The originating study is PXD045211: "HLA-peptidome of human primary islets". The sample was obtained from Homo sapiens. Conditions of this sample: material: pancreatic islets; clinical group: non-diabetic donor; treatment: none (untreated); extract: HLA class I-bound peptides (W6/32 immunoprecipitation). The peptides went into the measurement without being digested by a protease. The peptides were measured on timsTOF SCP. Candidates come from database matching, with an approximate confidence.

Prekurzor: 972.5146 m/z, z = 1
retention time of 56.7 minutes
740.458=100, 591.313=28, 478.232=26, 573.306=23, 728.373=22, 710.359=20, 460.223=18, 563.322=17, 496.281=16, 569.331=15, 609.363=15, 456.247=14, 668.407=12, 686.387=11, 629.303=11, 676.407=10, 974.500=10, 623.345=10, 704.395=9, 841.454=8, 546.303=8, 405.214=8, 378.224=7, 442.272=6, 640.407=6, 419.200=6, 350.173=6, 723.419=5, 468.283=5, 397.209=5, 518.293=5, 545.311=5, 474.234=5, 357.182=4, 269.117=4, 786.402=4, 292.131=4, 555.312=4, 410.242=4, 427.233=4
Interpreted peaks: 269.117 y2, 623.345 y6, 786.402 y7, 350.173 b3, 478.232 b5, 591.313 b6, 704.395 b7, 460.223 b5-H2O, 573.306 b6-H2O, 686.387 b7-H2O, 563.322 a6, 676.407 a7, 292.131 int(YAG), 405.214 int(YAGI)
Leading candidate: SVYAGILSY (prob. 99%)
PTMs: none; Monoisotopic mass: 971.4964 Da; From protein: Fibroblast growth factor receptor 3 (FGFR3, P22607); Species: Homo sapiens; Observed mass: 971.507 Da; Stretches of unproven order: S1-V2, A4-G5, S8-Y9